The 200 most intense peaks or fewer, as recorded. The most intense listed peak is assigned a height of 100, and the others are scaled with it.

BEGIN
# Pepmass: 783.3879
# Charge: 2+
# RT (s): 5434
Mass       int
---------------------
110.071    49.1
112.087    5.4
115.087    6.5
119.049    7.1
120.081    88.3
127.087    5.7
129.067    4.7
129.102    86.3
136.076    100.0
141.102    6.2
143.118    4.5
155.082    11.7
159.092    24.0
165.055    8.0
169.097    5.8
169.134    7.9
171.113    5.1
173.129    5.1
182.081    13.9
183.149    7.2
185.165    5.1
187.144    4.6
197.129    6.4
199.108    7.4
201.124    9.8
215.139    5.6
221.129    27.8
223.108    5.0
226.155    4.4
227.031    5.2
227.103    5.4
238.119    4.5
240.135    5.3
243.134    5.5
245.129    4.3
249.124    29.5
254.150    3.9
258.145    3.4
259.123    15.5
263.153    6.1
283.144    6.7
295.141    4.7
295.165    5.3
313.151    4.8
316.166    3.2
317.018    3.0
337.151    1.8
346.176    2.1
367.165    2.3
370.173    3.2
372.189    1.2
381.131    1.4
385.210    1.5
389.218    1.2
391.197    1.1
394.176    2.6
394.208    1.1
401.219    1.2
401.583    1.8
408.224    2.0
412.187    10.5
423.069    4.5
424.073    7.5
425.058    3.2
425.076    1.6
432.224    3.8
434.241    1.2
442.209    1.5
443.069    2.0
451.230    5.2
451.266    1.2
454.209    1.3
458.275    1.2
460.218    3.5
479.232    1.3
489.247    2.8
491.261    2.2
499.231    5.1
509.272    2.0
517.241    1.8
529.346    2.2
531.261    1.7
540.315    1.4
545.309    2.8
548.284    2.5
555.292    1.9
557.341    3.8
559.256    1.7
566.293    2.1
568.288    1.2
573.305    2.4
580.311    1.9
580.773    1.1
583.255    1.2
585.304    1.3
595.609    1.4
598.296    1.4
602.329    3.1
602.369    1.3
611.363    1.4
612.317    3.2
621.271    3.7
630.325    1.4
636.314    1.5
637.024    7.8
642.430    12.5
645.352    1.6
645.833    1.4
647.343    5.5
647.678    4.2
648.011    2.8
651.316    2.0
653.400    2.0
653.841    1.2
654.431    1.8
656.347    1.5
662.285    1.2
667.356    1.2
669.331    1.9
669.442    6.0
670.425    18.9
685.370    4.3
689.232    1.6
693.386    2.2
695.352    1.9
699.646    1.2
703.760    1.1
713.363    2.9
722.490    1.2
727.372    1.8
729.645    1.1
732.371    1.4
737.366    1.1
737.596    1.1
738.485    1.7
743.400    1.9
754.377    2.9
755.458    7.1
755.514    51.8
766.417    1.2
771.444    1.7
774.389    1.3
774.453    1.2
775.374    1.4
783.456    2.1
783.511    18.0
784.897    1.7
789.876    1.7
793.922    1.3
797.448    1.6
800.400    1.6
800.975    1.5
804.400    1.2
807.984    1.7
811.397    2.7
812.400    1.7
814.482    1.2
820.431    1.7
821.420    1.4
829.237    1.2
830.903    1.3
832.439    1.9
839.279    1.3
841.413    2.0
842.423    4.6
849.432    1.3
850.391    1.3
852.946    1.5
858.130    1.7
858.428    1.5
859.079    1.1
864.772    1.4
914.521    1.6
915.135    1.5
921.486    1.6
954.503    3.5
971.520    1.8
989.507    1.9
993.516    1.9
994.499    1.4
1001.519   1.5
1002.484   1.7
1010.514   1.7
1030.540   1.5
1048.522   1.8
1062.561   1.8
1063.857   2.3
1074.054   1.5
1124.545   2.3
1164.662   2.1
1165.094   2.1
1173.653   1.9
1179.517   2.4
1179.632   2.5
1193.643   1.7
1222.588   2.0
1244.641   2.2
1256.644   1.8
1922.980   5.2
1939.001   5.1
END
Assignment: TFYFPVGPGTGFLY
Assignment confidence: 0.99
Modified residues: none | Error: +0.7 ppm | Matched intensity: 29% | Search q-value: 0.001 | Protein match: Derlin-1 (DERL1, Q9BUN8) | Protein's organism: Homo sapiens | Precursor neutral mass: 1564.761 Da | Residues whose order the peaks leave open: T1-F2, P5-V6, P8-G11
Fragment annotation: 120.081 F immonium, 136.076 Y immonium, 182.081 y1, 221.129 a2, 249.124 b2, 254.150 int(PVG), 295.165 y2, 313.151 int(GPGT), 394.176 b3-H2O, 401.219 int(FPVG), 408.224 int(PVGPG), 412.187 b3, 460.218 int(PGTGF), 509.272 int(PVGPGT), 531.261 a4, 559.256 b4, 573.305 int(PGTGFL), 737.366 b6-H2O, 754.377 y7, 774.389 prec-H2O++, 811.397 y8, 812.400 y8 iso1, 989.507 y10-H2O, 1124.545 b11

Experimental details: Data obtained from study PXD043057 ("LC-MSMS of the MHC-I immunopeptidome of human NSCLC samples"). Sample from Homo sapiens. Sample conditions: material: lung tumor tissue; clinical group: non-small cell lung carcinoma; extract: MHC class I immunoprecipitation (W6/32), eluted peptides. Protease: none. The mass spectrometer was orbitrap.